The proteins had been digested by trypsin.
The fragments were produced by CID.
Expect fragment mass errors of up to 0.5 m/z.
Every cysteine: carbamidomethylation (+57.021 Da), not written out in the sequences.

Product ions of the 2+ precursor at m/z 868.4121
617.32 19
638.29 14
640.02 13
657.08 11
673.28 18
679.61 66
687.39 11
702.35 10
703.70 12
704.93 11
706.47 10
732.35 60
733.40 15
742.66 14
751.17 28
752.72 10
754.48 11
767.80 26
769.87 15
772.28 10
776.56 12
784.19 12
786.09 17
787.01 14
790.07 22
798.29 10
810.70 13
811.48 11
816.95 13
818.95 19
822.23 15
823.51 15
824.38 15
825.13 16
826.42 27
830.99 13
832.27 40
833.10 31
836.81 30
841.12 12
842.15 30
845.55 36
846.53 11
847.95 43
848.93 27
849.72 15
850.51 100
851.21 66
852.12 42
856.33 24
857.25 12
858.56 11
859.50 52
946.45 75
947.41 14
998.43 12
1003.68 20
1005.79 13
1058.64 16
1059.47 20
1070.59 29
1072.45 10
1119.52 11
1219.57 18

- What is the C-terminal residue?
  Lysine, i.e. K.

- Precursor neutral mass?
  Mass (neutral) 1734.810 Da, computed as (m/z − 1.00728) × 2.

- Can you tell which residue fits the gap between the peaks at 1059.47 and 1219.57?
  Difference 160.10, in line with cysteine (C) with carbamidomethylation (residue mass 160.03).

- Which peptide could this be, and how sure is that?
  SNSLDCITLDGDQVAK, 99%

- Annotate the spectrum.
  y9 at 946.45 | y7 at 732.35 | p-18^2 at 859.50 | y8 at 845.55 | y10 at 1059.47 | y6 at 617.32 | y11 at 1219.57 | y7 13C at 733.40 | y9 13C at 947.41 | y8 13C at 846.53 | b10 at 1119.52 | b7-18 at 772.28

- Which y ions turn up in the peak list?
  y6, y7, y8, y9, y10 and y11.

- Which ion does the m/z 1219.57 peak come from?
  m/z 1219.57, ion y11, the last 11 residues (CITLDGDQVAK), charge 1+.

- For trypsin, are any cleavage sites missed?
  Missed sites: 0.